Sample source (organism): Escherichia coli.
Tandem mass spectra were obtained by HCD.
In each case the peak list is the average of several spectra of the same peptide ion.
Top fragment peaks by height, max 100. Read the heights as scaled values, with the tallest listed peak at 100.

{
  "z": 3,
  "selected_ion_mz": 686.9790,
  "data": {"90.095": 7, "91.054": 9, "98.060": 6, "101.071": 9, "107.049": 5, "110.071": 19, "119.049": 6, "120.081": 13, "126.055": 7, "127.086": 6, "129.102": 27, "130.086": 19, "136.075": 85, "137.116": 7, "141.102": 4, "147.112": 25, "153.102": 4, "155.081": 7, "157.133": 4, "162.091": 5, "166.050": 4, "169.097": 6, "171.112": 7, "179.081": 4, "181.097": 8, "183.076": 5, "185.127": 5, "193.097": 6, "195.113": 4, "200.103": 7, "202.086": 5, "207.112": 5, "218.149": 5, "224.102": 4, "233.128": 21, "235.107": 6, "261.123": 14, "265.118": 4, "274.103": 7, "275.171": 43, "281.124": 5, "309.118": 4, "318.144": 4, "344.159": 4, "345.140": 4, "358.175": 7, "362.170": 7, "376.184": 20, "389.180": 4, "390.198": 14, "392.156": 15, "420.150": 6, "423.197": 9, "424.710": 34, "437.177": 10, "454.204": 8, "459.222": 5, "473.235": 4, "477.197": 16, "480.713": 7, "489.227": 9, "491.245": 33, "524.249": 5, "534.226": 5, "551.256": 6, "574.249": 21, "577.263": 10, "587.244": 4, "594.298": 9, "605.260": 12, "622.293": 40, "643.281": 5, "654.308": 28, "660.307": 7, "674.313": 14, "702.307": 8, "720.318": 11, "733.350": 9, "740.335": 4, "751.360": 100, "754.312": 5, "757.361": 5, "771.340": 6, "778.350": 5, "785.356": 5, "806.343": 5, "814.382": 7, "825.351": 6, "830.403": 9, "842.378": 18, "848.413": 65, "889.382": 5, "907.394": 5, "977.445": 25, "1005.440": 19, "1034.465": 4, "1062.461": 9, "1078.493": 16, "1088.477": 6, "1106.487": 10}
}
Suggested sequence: AQGNMPAYGYT(+57.02)PPYTDGAK
Estimated probability: 0.99
Modified residues: carbamidomethylation on T11
Elemental formula: C91H131N23O30S
Monoisotopic mass: 2057.9153 Da
Bonds covered: 9 of 18
Species: Escherichia coli
Order not fixed by the main ion series: A1-Q2, G3-T11
What each peak is: {"y1+": 147.112, "y2+": 218.149, "y3+": 275.171, "y4+": 390.198, "y5+": 491.245, "y6+": 654.308, "y7+": 751.360, "y7++": 376.184, "y8+": 848.413, "y8++": 424.710, "b2+": 200.103, "y1-H2O+": 129.102, "y1-NH3+": 130.086, "y5-H2O+": 473.235, "y7-H2O+": 733.350, "y8-H2O+": 830.403, "b2-NH3+": 183.076, "internal PA-CO": 141.102, "internal PA": 169.097, "internal PP": 195.113, "internal AY-CO": 207.112, "internal PY-CO": 233.128, "internal AY": 235.107, "internal PY": 261.123, "internal YT": 265.118, "internal TDG": 274.103, "internal PYT-H2O": 344.159, "internal TDGA": 345.140, "internal PPY": 358.175, "internal PYT": 362.170, "internal PAYG": 389.180, "internal PPYT": 459.222, "internal PYTD": 477.197, "internal PYTDG": 534.226, "internal PPYTD": 574.249, "internal PYTDGA": 605.260, "immonium Q": 101.071, "immonium Y": 136.075}